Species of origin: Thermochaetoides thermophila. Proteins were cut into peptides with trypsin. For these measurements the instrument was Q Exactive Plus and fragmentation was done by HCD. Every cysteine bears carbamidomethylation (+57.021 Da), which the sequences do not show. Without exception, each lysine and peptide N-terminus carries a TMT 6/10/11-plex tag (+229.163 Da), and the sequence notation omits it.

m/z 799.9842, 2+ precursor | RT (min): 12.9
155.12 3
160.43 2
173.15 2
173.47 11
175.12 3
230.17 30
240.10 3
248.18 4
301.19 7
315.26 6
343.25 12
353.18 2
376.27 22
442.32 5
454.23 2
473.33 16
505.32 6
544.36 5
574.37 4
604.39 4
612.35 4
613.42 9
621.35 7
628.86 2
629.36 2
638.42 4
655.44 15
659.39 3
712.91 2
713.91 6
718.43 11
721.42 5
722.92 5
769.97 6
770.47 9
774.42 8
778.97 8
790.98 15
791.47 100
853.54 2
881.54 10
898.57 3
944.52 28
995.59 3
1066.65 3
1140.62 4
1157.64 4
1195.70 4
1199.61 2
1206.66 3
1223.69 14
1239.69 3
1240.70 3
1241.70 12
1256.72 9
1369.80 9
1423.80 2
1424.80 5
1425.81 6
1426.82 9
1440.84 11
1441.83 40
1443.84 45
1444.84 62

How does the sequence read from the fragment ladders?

Precursor m/z = 799.9842, charge = 2+, neutral mass = 1597.954 Da.

Reading from the C-terminal end, the y series starts at water plus a proton (19.018):
y1 376.27: +357.25 = K(+229.16)
y2 505.32: +129.05 = E
y3 604.39: +99.07 = V
y4 718.43: +114.04 = N
y6 944.52: +226.09 = possibly E + P (order not shown)
y8 1157.64: +213.12 = possibly G + R, or N + V (order not shown)
y9 1256.72: +99.08 = V
From the last y ion up to MH+: 342.24 = L/I with the terminal +229.16

b-ion series, N-terminus onward, starting at 1.007 (a proton):
b1 343.25: +342.24 = L/I with the terminal +229.16
b2 442.32: +99.07 = V
b4 655.44: +213.12 = possibly G + R, or N + V (order not shown)
b6 881.54: +226.10 = possibly E + P (order not shown)
b7 995.59: +114.05 = N
b9 1223.69: +228.10 = possibly D + L/I, or E + V, or M + P, or N + N (order not shown)
End of the b ladder to MH+ - H2O: 357.26 = K(+229.16)

Result: LV[gap 213.12][gap 226.10]NVEK, incomplete where a mass is shown. Any L could be I.

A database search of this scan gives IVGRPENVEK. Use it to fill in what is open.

The gap of 213.12 is GR, calculated 213.123.
The gap of 226.10 is PE, calculated 226.095.
Whole peptide: calculated 1597.956 Da, measured 1597.954.

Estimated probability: 0.99
Fragment matches: [(230.17, "intact tag"), (315.26, "a1"), (343.25, "b1"), (376.27, "y1"), (442.32, "b2"), (505.32, "y2"), (604.39, "y3"), (612.35, "b9^2+"), (628.86, "y9^2+"), (629.36, "y9^2+ isotope"), (638.42, "b4-17"), (655.44, "b4"), (718.43, "y4"), (790.98, "p-18^2+"), (791.47, "p-17^2+"), (853.54, "a6"), (881.54, "b6"), (944.52, "y6"), (995.59, "b7"), (1140.62, "y8-17"), (1157.64, "y8"), (1195.70, "a9"), (1206.66, "b9-17"), (1223.69, "b9"), (1239.69, "y9-17"), (1240.70, "y9-17 isotope"), (1256.72, "y9")]